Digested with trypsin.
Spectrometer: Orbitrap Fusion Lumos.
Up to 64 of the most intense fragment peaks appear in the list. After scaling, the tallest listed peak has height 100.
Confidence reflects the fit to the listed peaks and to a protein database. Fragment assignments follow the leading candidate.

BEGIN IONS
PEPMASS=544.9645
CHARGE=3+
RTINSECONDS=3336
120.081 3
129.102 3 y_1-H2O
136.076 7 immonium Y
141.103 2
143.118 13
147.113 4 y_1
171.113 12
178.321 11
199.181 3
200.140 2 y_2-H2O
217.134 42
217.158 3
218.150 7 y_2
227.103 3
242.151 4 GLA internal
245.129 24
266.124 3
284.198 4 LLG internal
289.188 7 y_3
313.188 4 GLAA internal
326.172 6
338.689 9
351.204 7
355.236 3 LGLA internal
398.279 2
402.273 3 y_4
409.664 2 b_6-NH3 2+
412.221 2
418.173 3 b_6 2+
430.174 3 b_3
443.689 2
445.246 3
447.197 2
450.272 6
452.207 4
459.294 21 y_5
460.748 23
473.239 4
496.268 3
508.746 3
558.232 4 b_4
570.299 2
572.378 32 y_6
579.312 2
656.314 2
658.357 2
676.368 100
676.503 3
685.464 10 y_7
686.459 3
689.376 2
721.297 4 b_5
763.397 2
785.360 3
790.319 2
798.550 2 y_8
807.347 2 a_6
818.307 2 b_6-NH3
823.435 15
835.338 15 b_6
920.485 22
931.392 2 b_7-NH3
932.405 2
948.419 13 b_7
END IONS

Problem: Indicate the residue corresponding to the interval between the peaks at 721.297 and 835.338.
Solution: The gap is 114.041, which matches asparagine (N), residue mass 114.043.

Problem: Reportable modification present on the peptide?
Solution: Nope.

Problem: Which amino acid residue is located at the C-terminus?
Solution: Lysine, symbol K.

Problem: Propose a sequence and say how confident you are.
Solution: YEHQYNLLLGLAAK
Estimated confidence: 0.99

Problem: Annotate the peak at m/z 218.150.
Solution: The peak at m/z 218.150 is y_2: the last 2 residues (AK), charge 1+.

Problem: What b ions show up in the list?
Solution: b3, b4, b5, b6 and b7.